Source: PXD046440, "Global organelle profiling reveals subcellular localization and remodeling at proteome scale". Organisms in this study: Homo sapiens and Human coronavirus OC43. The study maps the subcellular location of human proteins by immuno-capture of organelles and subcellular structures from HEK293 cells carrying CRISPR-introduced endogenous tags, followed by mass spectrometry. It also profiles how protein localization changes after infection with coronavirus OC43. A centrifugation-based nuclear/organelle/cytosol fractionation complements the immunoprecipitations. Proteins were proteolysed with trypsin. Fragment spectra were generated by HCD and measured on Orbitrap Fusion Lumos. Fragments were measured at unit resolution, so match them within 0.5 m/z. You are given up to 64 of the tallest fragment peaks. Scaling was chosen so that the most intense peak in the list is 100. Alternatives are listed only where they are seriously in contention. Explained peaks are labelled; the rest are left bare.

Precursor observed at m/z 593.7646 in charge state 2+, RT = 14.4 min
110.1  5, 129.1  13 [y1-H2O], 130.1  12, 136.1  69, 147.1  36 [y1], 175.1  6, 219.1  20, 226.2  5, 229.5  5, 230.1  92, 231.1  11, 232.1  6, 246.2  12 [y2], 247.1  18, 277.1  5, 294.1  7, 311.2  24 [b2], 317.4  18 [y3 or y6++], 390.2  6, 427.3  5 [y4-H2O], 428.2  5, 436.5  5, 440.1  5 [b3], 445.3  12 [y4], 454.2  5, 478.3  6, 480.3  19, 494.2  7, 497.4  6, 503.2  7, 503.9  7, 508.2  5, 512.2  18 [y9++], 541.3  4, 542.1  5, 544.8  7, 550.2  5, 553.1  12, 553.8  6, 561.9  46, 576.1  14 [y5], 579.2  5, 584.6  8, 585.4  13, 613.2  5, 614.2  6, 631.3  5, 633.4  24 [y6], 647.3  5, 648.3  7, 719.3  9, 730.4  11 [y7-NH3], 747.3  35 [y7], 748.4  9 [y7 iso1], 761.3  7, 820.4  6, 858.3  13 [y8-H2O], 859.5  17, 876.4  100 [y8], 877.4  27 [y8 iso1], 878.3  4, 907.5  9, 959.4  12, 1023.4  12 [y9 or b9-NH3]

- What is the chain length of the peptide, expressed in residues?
  10 residues long.

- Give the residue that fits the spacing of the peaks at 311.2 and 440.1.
  The difference is 128.9, which corresponds to glutamate (E), residue mass 129.0.

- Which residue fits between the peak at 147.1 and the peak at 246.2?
  Subtraction gives 99.1, which matches the residue mass of valine (V) (99.1).

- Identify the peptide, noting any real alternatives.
  YM(+15.99)ENGMQAVK (firm)